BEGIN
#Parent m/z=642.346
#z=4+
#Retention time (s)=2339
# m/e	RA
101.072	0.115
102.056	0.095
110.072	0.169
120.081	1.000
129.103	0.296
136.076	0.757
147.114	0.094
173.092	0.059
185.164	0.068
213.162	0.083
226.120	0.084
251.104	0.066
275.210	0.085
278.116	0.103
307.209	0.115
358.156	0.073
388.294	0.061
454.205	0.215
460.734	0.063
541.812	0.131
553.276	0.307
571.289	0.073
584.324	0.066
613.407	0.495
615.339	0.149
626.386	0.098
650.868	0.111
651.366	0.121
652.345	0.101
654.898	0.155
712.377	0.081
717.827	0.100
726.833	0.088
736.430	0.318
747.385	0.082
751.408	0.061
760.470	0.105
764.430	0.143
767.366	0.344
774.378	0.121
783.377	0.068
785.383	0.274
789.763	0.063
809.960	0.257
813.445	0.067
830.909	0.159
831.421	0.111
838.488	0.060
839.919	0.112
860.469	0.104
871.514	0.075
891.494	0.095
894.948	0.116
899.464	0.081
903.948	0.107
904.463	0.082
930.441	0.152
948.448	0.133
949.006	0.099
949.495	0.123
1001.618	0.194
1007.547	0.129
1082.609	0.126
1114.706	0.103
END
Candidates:
#1 EADRVVDYFYGHILQFPQLKK, 0.99
Calculated mass: 2565.3380 Da
Share of listed intensity explained: 77%
Backbone bonds with an ion: 15 of 20
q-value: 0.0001
Source protein: Methyl-accepting chemotaxis protein (MCP) signalling domain-containing protein (SAMN02745219_00169, A0A1M6AJB6)
Measured neutral mass: 2565.355 Da
Residues whose order the peaks leave open: E1-V5, P17-Q18
Fragment ions: immonium Q = 101.072 | a1 = 102.056 | immonium H = 110.072 | immonium F = 120.081 | y1-H2O = 129.103 | immonium Y = 136.076 | y1 = 147.114 | a2 = 173.092 | internal PQ = 226.120 | y2 = 275.210 | y5 2+ = 307.209 | internal YGH = 358.156 | y3 = 388.294 | b4-H2O = 454.205 | b5-H2O = 553.276 | b5 = 571.289 | y5 = 613.407 | y10 2+ = 626.386 | b6-H2O = 652.345 | y11 2+ = 654.898 | b12-H2O 2+ = 717.827 | b12 2+ = 726.833 | y12 2+ = 736.430 | y6 = 760.470 | b7-H2O = 767.366 | b13-H2O 2+ = 774.378 | b13 2+ = 783.377 | b7 = 785.383 | y13 2+ = 809.960 | b14-H2O 2+ = 830.909 | b14 2+ = 839.919 | y7-NH3 = 871.514 | y14 2+ = 891.494 | b15-H2O 2+ = 894.948 | b15 2+ = 903.948 | b8-H2O = 930.441 | b8 = 948.448 | y15 2+ = 949.006 | y8 = 1001.618 | y9 = 1114.706

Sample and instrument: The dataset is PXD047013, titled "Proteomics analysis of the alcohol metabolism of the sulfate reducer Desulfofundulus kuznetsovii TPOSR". The sample comes from Desulfofundulus sp. TPOSR. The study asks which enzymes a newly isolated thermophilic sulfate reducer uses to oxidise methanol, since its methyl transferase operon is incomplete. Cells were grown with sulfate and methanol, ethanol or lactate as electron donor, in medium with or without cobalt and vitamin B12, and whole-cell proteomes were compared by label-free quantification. Recorded for this sample: strain: TPOSR (DSM 110707); genome: GCF_011393055.1; material: cells; treatment: lactate (20 mM) as electron donor; time: mid-exponential phase. The protease used was trypsin. Instrument = Orbitrap Exploris 480; fragmentation = HCD.